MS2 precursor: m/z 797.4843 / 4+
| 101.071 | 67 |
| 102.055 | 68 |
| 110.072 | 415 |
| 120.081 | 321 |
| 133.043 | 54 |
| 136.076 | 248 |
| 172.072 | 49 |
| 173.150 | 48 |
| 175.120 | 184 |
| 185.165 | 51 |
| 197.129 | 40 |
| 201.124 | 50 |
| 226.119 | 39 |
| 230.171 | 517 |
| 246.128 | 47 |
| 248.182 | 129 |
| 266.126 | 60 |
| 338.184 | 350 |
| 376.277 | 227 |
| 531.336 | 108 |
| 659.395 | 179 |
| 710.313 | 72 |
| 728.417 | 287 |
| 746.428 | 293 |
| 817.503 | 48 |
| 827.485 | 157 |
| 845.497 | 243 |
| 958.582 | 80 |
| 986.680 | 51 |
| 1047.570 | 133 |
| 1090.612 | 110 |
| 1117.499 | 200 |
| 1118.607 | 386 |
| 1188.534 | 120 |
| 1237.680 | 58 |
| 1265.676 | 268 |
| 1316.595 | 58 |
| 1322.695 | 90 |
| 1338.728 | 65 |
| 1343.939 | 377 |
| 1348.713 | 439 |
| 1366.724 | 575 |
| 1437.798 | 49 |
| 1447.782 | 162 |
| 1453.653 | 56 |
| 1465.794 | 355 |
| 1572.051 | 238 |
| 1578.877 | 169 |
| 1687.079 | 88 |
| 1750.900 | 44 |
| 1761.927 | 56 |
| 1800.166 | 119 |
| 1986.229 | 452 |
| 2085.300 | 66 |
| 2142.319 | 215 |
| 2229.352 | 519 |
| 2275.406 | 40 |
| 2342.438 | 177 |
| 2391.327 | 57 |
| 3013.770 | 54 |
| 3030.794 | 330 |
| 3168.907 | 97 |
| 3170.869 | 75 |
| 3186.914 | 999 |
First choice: (+229.16)-STLQSVISGVGELDLDK(+229.16)GPVK(+229.16)K(+229.16) 0.99
Modified residues: a TMT 6/10/11-plex tag on the N-terminus, a TMT 6/10/11-plex tag on K17, a TMT 6/10/11-plex tag on K21 and a TMT 6/10/11-plex tag on K22
Calculated mass: 3185.9047 Da
Error: +1.1 ppm
Matched intensity: 47%
Cleavages seen: 14 of 21
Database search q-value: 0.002
From protein: Centrosomal protein of 41 kDa (CEP41, Q9BYV8)
Organism: Homo sapiens
Precursor neutral mass: 3185.908 Da
Order not fixed by the main ion series: S1-L3, G11-E12, L15-D16, G18-K21
Matched peaks:
| 101.071 | 67 | [Imm-Q]
| 102.055 | 68 | [Imm-E]
| 110.072 | 415 | [?]
| 120.081 | 321 | [?]
| 133.043 | 54 | [?]
| 136.076 | 248 | [?]
| 172.072 | 49 | [?]
| 173.150 | 48 | [?]
| 175.120 | 184 | [?]
| 185.165 | 51 | [?]
| 197.129 | 40 | [?]
| 201.124 | 50 | [?]
| 226.119 | 39 | [?]
| 230.171 | 517 | [whole tag]
| 246.128 | 47 | [?]
| 248.182 | 129 | [?]
| 266.126 | 60 | [?]
| 338.184 | 350 | [?]
| 376.277 | 227 | [y1]
| 531.336 | 108 | [b3]
| 659.395 | 179 | [b4]
| 710.313 | 72 | [?]
| 728.417 | 287 | [b5-H2O]
| 746.428 | 293 | [b5]
| 817.503 | 48 | [a6]
| 827.485 | 157 | [b6-H2O]
| 845.497 | 243 | [b6]
| 958.582 | 80 | [b7]
| 986.680 | 51 | [y5]
| 1047.570 | 133 | [?]
| 1090.612 | 110 | [?]
| 1117.499 | 200 | [?]
| 1118.607 | 386 | [?]
| 1188.534 | 120 | [?]
| 1237.680 | 58 | [?]
| 1265.676 | 268 | [?]
| 1316.595 | 58 | [?]
| 1322.695 | 90 | [?]
| 1338.728 | 65 | [?]
| 1343.939 | 377 | [y6]
| 1348.713 | 439 | [?]
| 1366.724 | 575 | [?]
| 1437.798 | 49 | [?]
| 1447.782 | 162 | [?]
| 1453.653 | 56 | [?]
| 1465.794 | 355 | [?]
| 1572.051 | 238 | [y8]
| 1578.877 | 169 | [?]
| 1687.079 | 88 | [y9]
| 1750.900 | 44 | [?]
| 1761.927 | 56 | [?]
| 1800.166 | 119 | [y10]
| 1986.229 | 452 | [y12]
| 2085.300 | 66 | [y13]
| 2142.319 | 215 | [y14]
| 2229.352 | 519 | [y15]
| 2275.406 | 40 | [?]
| 2342.438 | 177 | [y16]
| 2391.327 | 57 | [?]
| 3013.770 | 54 | [?]
| 3030.794 | 330 | [?]
| 3168.907 | 97 | [?]
| 3170.869 | 75 | [?]
| 3186.914 | 999 | [parent]

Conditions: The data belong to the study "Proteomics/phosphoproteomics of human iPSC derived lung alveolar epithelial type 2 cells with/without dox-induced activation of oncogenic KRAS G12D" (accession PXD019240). Sample origin: Homo sapiens. Sample details: strain: iPSC line with NKX2-1 GFP and SFTPC tdTomato reporters; material: iPSC-derived alveolar epithelial type 2 cells; genotype: doxycycline-inducible KRAS G12D in AAVS1; extract: whole proteome; tmt mix: doxycycline vs vehicle. Protease: trypsin. Instrument | Q Exactive HF-X. Note that fragments of known charge are reported as if singly charged.